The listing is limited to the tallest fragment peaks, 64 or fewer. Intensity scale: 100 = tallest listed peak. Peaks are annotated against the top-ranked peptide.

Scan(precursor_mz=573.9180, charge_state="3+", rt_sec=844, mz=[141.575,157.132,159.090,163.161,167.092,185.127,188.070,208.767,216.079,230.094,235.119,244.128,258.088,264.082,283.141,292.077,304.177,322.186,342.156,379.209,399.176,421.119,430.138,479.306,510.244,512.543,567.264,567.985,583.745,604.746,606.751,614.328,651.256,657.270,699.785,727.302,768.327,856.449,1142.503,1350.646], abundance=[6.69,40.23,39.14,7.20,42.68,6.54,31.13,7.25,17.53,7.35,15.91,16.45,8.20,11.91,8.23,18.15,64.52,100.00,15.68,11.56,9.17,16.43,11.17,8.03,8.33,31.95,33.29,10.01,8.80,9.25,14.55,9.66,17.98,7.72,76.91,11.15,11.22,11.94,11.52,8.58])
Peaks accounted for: 399.176 y2; 567.264 y4; 727.302 y5; 651.256 y10²⁺; 699.785 y11²⁺; 768.327 y12²⁺; 512.543 y12³⁺; 185.127 b2; 322.186 b3; 304.177 b3-H2O; 157.132 a2; 230.094 internal PC(+57.02)-CO; 235.119 internal HP; 244.128 internal DK; 258.088 internal PC(+57.02); 430.138 internal PC(+57.02)GD; 159.090 imm. W
Best candidate: AIHPC(+57.02)GDKNC(+57.02)PAH(+57.02)W (prob. 0.30)
Precursor neutral mass: 1718.732 Da

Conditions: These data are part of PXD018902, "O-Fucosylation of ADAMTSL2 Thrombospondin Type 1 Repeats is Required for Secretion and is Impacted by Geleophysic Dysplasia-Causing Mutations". Biological source: Mus musculus. The study maps glycan modifications on the thrombospondin type 1 repeats of ADAMTSL2, including O-fucosylation, glucose-fucose elongation, C-mannosylation and N-glycosylation. Recombinant mouse ADAMTSL2 (wild type or the geleophysic dysplasia mutant S641L) was expressed in HEK293T cells, purified and digested with trypsin or chymotrypsin for glycopeptide mass spectrometry. The sample: strain: HEK293T (expression host); material: purified recombinant ADAMTSL2-Myc-6xHis protein. Digestion enzyme: chymotrypsin. Acquisition details: instrument Q Exactive, fragmentation HCD.